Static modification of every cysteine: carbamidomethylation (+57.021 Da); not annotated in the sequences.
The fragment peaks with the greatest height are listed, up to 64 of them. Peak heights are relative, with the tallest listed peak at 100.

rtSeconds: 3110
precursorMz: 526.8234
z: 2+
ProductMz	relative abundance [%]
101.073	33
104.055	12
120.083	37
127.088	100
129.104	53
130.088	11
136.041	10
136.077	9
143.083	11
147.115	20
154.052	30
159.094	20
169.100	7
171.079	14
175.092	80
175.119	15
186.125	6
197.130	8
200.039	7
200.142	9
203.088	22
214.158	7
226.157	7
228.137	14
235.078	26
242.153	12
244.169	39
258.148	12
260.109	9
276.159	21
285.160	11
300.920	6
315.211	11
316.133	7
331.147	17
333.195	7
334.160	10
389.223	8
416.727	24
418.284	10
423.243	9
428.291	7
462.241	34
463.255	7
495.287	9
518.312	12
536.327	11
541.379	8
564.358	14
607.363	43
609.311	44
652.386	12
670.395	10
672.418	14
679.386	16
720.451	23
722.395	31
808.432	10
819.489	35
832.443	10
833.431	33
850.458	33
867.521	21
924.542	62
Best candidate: KGFIALFTR (prob. 99%)
PTMs: none
Error: +13.7 ppm
Matched intensity: 20%
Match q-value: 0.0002
Protein: AzlC family ABC transporter permease (RAK27_03630, A0AAW9JVR9)
Location: 100-108
Observed mass: 1051.632 Da
Order not fixed by the main ion series: F7-T8
Annotated peaks: y8 924.542, y5 607.363, Imm-F 120.083, y6 720.451, y7 867.521, y1 175.119, prec-NH3^2 518.312, y4 536.327, y3 423.243, b2-NH3 169.100, b3 333.195, b2 186.125
Probable second peptide in the scan: SM[Oxidation]FMLLAPK, charge 2, m/z 527.29; its peaks: y1 147.115, b2 235.078, y2 244.169, y4 428.291, y5 541.379, y6 672.418, y7 819.489

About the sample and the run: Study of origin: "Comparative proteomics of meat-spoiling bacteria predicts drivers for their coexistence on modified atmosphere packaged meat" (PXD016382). The sample: material: bacterial cells; medium: meat simulation medium; time: exponential growth phase. Protein digestion was performed with trypsin. MS2 spectra: HCD, acquired on Q Exactive HF-X.